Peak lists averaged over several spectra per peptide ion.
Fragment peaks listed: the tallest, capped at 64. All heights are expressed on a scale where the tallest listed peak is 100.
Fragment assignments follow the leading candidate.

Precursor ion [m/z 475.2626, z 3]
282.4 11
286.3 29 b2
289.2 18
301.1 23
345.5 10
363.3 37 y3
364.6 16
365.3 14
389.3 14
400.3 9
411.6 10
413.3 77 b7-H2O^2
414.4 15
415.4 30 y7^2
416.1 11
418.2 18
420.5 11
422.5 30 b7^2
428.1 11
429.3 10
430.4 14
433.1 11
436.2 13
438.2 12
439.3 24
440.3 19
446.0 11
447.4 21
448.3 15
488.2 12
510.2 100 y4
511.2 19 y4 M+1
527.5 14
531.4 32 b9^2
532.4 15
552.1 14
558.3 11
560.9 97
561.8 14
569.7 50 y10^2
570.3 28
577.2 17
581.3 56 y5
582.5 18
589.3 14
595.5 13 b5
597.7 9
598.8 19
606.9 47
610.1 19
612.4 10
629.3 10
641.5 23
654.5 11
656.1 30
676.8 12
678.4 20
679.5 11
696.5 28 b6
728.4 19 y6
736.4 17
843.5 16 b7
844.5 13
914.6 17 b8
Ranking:
1. VWPVLTFAFTSR	near certain, 99%
Modifications: none | Elemental formula: C70H102N16O16 | Intensity explained: 40% | Protein: L-cystine transporter TcyP (tcyP, P77529)

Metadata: The sample was prepared from Escherichia coli. Tandem mass spectra were obtained by CID. Fragment tolerance: 0.5 m/z.